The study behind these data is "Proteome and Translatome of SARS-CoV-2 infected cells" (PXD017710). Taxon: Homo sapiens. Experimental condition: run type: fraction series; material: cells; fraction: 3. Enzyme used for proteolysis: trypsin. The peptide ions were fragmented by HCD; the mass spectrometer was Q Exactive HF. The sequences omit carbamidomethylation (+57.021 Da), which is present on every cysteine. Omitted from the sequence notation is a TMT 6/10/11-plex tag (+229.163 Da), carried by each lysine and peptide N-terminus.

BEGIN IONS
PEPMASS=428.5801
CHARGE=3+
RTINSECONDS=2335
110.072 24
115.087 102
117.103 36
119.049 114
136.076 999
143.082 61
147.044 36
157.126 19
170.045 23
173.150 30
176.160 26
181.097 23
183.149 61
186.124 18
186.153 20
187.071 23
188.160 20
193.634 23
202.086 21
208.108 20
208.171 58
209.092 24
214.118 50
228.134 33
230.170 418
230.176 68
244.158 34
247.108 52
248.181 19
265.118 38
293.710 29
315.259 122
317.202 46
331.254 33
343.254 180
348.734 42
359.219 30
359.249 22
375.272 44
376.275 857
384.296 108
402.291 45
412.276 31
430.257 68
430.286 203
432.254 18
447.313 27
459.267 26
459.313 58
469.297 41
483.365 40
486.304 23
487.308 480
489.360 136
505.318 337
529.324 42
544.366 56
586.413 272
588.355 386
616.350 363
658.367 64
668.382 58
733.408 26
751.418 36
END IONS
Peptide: LSGEYEK (secure)
Modifications: only the fixed ones
Elemental formula: C52[13C]8H96N10[15N]2O18
Calculated mass: 1282.7175 Da
Precursor mass error: +0.8 ppm
Intensity explained: 68%
Cleavages seen: 6 of 6
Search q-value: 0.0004
Precursor neutral mass: 1282.718 Da
Stretches of unproven order: none
Labelled peaks: imm Y (136.076) | int(GE) (187.071) | cleaved tag (230.170) | y2-18(2+) (244.158) | a1 (315.259) | b1 (343.254) | y1-17 (359.249) | y1 (376.275) | a2 (402.291) | b2-18 (412.276) | b2 (430.286) | a3 (459.313) | b3-18 (469.297) | b3 (487.308) | y2 (505.318) | a4 (588.355) | b4 (616.350) | y3 (668.382)